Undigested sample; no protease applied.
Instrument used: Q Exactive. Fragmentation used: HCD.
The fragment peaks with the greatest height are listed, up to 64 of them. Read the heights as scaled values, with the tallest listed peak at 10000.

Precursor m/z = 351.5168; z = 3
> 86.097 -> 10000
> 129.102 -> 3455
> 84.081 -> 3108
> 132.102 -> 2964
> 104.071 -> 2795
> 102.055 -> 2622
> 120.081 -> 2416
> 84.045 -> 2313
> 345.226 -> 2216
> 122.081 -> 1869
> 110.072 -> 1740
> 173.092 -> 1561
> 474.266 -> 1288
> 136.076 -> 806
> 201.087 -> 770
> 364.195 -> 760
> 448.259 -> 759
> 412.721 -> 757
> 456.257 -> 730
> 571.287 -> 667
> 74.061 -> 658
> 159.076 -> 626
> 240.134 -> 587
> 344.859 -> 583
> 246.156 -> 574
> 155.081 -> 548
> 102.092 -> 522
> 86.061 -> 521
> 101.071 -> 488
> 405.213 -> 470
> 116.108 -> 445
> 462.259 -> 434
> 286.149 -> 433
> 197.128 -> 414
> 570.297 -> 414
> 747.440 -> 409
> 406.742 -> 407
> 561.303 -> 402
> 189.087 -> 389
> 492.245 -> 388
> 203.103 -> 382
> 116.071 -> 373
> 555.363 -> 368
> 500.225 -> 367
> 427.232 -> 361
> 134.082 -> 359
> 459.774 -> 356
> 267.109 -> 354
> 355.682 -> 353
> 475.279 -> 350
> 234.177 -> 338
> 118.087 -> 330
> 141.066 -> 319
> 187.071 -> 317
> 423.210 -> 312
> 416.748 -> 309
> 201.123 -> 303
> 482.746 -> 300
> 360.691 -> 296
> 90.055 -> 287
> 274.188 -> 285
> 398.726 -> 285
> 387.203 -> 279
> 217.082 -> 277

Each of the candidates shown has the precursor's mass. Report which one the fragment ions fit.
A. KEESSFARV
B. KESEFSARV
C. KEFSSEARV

C.

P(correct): 0.99
Annotation: y1 118.087 | y2 274.188 | y3 345.226 | y4 474.266 | y5 561.303 | b3 405.213 | b4 492.245 | y4-H2O 456.257 | b2-H2O 240.134 | b3-H2O 387.203 | Imm-E-H2O 84.045 | Imm-K-NH3 84.081 | Imm-E 102.055 | Imm-F 120.081